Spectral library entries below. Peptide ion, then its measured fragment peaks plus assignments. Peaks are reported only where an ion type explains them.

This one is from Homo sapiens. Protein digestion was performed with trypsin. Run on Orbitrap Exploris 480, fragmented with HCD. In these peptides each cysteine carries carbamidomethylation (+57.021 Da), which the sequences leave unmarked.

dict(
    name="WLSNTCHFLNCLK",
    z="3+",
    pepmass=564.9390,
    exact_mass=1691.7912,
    x=np.array([159.092,697.322,272.176,753.865,794.421,647.353,931.484,534.272,653.807,466.247,260.197]),
    I=np.array([100,75,70,46,32,29,29,19,17,14,13]),
    ann=["W immonium","y11(2+)","a2","y12(2+)","y6","y5","y7","y4","y10(2+)","y7(2+)","y2"]
)
Est. probability: 99%